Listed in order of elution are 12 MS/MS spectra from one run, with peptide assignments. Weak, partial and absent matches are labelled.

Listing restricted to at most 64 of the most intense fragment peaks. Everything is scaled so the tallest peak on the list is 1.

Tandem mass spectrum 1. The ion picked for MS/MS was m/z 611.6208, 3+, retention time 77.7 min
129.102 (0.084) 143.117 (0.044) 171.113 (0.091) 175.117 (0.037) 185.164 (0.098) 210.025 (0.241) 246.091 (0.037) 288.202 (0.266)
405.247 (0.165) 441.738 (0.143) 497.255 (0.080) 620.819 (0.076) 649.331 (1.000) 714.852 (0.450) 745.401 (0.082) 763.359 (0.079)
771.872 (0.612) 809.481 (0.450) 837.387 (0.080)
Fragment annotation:
175.117 y1
620.819 y11 2+
649.331 y12 2+
714.852 y13 2+
771.872 y14 2+
837.387 y15 2+
763.359 y14-NH3 2+
246.091 internal-MN
Proposed peptide: ASMNMGSLSEAHREGVR picked at isotope +1 - 0.90
Chemical formula: C72H122N26O26S2
Bond coverage: 6 of 16

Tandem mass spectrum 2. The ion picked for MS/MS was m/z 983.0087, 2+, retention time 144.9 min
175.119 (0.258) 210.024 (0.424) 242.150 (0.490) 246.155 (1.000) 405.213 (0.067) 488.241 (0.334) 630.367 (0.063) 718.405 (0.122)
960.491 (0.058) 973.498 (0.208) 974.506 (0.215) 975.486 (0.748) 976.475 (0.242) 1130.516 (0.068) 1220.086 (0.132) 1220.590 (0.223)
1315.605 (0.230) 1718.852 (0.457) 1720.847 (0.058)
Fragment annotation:
175.119 y1
246.155 y2
630.367 y5
975.486 y8
242.150 b3
718.405 b7
1718.852 b16
973.498 parent-H2O 2+
Proposed peptide: AIGVTYLVGDSEERVEAR picked at isotope +1 - 0.90
Chemical formula: C84H138N24O30
Bond coverage: 6 of 17

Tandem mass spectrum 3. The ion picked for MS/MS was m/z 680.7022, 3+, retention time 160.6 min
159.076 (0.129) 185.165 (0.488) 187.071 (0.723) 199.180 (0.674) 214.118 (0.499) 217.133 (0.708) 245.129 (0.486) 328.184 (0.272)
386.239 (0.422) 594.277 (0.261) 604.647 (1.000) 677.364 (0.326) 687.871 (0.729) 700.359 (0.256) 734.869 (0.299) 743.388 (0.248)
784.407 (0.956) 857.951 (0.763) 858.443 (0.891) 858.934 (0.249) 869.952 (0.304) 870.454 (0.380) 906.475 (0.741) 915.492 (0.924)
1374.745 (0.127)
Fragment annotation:
386.239 y4
700.359 y7
677.364 y13 2+
734.869 y14 2+
784.407 y15 2+
857.951 y16 2+
906.475 y17 2+
604.647 y17 3+
199.180 a2
Proposed peptide: LLPFVDDRLPTAGQEPAAK picked at isotope +2 - 0.90
Chemical formula: C92H148N24O28
Bond coverage: 7 of 18

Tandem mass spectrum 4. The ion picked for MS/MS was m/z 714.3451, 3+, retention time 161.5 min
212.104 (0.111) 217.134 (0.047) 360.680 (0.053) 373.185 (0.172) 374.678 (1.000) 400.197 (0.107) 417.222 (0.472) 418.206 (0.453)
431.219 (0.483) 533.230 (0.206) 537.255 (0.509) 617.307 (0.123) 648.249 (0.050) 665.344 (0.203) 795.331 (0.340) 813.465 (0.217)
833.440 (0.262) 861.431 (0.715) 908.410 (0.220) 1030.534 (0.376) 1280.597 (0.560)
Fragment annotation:
418.206 y4
533.230 y5
648.249 y6
795.331 y7
908.410 y8
1280.597 y11
400.197 b3
537.255 b4
374.678 b6 2+
861.431 b7
431.219 b7 2+
617.307 b10 2+
665.344 b11-NH3 2+
833.440 a7
212.104 internal-PN
373.185 internal-PFQ
Proposed peptide: RQDHPNIPFQLFDN[Deamidated]GGER - 0.99
Chemical formula: C93H137N29O30
Bond coverage: 9 of 17

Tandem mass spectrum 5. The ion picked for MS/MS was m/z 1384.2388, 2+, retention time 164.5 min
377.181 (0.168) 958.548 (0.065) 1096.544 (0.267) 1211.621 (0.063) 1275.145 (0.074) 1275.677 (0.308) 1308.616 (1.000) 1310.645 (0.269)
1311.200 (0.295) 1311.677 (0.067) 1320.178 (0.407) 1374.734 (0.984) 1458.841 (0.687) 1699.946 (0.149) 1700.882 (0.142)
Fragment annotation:
958.548 y10
1458.841 y15
377.181 b3
1096.544 b9
1308.616 b11
1275.145 b24 2+
1374.734 parent-H2O 2+
Proposed peptide: NVYLGEYTRPDGTKLTGPSLSSLVAK picked at isotope +1 - 0.60

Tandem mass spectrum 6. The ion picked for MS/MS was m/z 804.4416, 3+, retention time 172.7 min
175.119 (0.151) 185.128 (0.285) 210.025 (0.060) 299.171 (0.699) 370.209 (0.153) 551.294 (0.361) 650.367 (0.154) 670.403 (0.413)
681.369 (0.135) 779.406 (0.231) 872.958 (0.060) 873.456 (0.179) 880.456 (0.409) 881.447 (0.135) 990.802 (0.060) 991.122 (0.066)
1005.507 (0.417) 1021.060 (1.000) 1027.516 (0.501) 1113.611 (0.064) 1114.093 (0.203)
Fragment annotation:
175.119 y1
551.294 y5
650.367 y6
779.406 y7
880.456 y8
1027.516 y9
1021.060 y18 2+
1113.611 y20 2+
185.128 b2
299.171 b3
370.209 b4
Proposed peptide: LANAPFLKVEATKFTEVGYVGR picked at isotope +1 - 0.45 / LANAPFIKVEATKFTEVGYVGR picked at isotope +1 - 0.45
The sequence fits with Ile and with Leu.

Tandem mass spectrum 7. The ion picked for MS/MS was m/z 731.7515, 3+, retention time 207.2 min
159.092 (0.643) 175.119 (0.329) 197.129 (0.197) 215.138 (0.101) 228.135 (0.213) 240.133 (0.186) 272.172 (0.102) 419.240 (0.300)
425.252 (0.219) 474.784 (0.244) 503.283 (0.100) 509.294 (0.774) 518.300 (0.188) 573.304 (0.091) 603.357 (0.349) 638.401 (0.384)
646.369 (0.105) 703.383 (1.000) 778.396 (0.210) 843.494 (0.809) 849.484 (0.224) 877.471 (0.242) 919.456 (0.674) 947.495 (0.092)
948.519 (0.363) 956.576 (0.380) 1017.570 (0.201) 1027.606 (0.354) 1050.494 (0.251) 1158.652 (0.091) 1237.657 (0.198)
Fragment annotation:
503.283 y4
843.494 y7
956.576 y8
1027.606 y9
1158.652 y10
877.471 y16 2+
638.401 b6
849.484 b8
425.252 b8 2+
474.784 b9 2+
518.300 b10 2+
1237.657 b12
1017.570 b10-H2O
509.294 b10-H2O 2+
197.129 internal-VP
228.135 internal-LN
Proposed peptide: AIRVPTPNVSMAILNLNLEK - 0.90
Chemical formula: C97H169N27O28S
Bond coverage: 9 of 19

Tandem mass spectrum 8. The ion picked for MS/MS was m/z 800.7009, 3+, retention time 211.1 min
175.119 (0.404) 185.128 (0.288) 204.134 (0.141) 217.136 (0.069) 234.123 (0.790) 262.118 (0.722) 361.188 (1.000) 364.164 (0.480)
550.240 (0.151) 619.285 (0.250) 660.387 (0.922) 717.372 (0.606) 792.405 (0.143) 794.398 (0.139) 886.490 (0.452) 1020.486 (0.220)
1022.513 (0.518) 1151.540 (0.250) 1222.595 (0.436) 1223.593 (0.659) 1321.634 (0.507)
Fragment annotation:
204.134 y2
364.164 y3
550.240 y4
1020.486 y8
Proposed peptide: LDSDMSALSDLGSSTQQLWC[Carbamidomethyl]GK picked at isotope +1 - 0.60

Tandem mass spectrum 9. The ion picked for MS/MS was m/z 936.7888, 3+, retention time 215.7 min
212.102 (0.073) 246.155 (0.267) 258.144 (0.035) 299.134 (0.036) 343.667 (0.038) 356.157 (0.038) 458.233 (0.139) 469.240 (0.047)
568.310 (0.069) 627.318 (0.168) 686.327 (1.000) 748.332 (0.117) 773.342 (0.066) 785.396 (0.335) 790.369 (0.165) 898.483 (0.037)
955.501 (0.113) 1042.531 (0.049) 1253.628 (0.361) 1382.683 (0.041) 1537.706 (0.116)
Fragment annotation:
246.155 y2
458.233 y4
686.327 y6
343.667 y6 2+
785.396 y7
898.483 y8
955.501 y9
1042.531 y10
1253.628 y12
627.318 y12 2+
258.144 b3
790.369 b8
773.342 b8-NH3
212.102 internal-PN
299.134 internal-PNS
356.157 internal-PNSG
469.240 internal-PNSGI
568.310 internal-PNSGIV
Proposed peptide: SGIAAENFP[Oxidation]FC[Carbamidomethyl]TIEPNSGIVPMPDAR picked at isotope +2 - 0.80

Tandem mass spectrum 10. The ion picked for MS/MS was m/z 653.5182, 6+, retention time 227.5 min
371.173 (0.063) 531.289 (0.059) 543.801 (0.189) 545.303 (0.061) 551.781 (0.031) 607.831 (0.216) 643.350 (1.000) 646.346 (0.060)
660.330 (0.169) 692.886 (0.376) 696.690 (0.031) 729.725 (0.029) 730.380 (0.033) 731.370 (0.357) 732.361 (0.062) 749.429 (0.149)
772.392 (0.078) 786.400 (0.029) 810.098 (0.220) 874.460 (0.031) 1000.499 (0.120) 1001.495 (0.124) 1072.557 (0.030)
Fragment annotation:
543.801 y9 2+
607.831 y10 2+
643.350 y11 2+
692.886 y12 2+
749.429 y13 2+
545.303 b10 2+
731.370 b7-H2O
732.361 b7-NH3
1072.557 b10-NH3
Proposed peptide: QMGVPVHINIEEIRKPELDAM[Oxidation]LVAQSVAQQLERR picked at isotope +2 - 0.45 / QM[Oxidation]GVPVHINIEEIRKPELDAMLVAQSVAQQLERR picked at isotope +2 - 0.10
The doubt is over which residue is modified.

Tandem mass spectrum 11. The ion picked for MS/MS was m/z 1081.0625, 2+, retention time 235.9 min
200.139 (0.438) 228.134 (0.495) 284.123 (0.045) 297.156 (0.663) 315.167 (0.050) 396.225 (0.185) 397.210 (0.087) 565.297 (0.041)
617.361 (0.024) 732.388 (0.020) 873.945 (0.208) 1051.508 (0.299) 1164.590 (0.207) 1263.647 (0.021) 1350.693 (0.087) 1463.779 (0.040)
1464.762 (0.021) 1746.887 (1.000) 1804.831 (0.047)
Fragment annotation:
617.361 y5
732.388 y6
1051.508 y9
1164.590 y10
1263.647 y11
1350.693 y12
1463.779 y13
1746.887 y16
873.945 y16 2+
228.134 b2
315.167 b3
297.156 b3-H2O
396.225 b4-H2O
397.210 b4-NH3
200.139 a2
284.123 internal-PGE
Proposed peptide: NISVPGELSVIGFDDIELSR picked at isotope +1 - 0.99
Chemical formula: C95H154N24O33
Bond coverage: 10 of 19

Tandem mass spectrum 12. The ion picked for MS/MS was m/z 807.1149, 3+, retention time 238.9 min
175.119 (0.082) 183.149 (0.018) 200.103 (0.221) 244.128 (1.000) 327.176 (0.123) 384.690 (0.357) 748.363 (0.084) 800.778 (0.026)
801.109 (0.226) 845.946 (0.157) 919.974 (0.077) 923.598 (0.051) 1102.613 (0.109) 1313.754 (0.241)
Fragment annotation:
175.119 y1
923.598 y9
327.176 b5 2+
384.690 b6 2+
748.363 b12 2+
800.778 parent-H2O 3+
801.109 parent-H2O 3+ M+1
Proposed peptide: QRRPDDWGLIEEPLALAAVLR picked at isotope +1 - 0.60

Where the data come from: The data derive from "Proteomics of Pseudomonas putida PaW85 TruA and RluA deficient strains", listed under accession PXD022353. Species of origin: Pseudomonas putida KT2440. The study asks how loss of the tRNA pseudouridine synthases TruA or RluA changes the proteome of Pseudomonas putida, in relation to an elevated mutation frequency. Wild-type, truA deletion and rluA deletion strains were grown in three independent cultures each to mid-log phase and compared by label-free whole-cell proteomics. Conditions of this sample: strain: PaW85 (KT2440 isogenic); material: whole cells; genotype: truA deletion; medium: M9 glucose + casamino acids; time: mid-log phase. Protease for the digest: trypsin. Acquisition was done on LTQ Orbitrap XL.